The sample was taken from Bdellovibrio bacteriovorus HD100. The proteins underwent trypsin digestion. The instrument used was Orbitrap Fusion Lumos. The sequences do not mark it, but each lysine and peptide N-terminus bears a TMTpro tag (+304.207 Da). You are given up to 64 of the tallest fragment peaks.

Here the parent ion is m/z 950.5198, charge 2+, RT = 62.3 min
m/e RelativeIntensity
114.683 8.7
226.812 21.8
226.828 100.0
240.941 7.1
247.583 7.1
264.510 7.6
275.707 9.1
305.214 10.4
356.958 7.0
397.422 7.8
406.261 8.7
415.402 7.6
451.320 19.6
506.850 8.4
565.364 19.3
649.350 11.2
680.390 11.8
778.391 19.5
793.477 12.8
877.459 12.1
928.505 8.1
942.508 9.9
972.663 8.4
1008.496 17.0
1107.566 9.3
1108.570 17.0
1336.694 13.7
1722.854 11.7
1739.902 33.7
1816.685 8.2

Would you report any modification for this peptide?
No, none.

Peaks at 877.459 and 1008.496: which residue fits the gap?
The two peaks differ by 131.037; this matches methionine (M), residue mass 131.040.

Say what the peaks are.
{"intact tag": 305.214, "b1": 406.261, "y1": 451.320, "y2": 565.364, "b3": 649.350, "y3": 680.390, "b4": 778.391, "y4": 793.477, "b5": 877.459, "b6": 1008.496, "b7": 1107.566}

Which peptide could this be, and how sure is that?
1. TNEEVMVIDNK	very strong

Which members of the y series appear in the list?
y1, y2, y3 and y4.

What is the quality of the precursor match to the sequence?
Calculated m/z 950.5207 implies an error of -1.0 ppm.